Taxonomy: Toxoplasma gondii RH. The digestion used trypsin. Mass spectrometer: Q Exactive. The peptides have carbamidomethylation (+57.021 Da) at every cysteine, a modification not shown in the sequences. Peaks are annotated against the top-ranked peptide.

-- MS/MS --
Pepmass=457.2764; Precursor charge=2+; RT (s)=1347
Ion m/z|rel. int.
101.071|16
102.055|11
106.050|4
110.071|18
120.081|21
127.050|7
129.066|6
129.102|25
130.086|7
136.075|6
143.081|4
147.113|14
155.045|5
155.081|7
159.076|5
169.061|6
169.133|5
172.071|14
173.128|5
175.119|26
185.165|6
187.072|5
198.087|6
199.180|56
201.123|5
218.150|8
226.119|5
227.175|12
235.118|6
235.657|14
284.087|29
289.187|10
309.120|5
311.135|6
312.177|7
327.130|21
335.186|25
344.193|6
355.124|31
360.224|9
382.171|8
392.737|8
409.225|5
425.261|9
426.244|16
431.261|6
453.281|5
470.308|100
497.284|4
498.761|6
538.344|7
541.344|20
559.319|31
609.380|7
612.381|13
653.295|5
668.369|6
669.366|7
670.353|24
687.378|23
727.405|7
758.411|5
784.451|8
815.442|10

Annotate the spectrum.
101.071 immonium Q | 129.102 y1-H2O | 130.086 y1-NH3 | 147.113 y1 | 199.180 a2 | 201.123 y2-NH3 | 218.150 y2 | 227.175 b2 | 289.187 y3 | 344.193 y8++ | 360.224 y4 | 431.261 y5 | 559.319 y7 | 670.353 y8-NH3 | 687.378 y8

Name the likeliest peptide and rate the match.
#1 LLQGAAAAAK, probability 99%
Another precursor seems to contribute: EGDAAPVVR [z=2] - 175.119 y1 | 187.072 b2 | 470.308 y4 | 541.344 y5 | 612.381 y6 | 727.405 y7